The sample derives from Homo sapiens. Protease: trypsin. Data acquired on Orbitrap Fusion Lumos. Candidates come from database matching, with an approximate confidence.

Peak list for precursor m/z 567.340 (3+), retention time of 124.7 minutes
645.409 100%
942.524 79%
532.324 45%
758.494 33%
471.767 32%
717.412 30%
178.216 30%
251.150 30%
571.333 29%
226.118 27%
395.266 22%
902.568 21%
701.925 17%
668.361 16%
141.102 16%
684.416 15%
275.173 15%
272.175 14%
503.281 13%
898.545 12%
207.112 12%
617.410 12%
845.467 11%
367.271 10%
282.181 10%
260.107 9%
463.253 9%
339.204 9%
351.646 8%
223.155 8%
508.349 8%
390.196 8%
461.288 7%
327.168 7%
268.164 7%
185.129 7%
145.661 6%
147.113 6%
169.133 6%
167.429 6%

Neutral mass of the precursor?
The m/z less the proton mass (1.00728), all multiplied by 3, is 1698.998 Da.

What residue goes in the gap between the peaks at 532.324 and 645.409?
Observed 113.085, residue mass 113.084, matched to leucine or isoleucine (L/I).

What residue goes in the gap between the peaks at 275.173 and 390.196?
Gap 115.023: aspartate (D), residue mass 115.027.

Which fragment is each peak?
645.409	b6
942.524	y8
532.324	b5
758.494	b7
471.767	y8(2+)
717.412	y6
251.150	b2
226.118	internal PQ
395.266	internal LPLA
668.361	internal PQTLLD
275.173	y2
503.281	y4
617.410	a6
845.467	y7
282.181	internal PLA
463.253	y8-NH3(2+)
339.204	internal LPQ
223.155	a2
508.349	internal PLALL
390.196	y3
461.288	b4
327.168	internal PQT
185.129	internal LA
147.113	y1

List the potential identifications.
HLPLALLPQTLLDQK (0.99)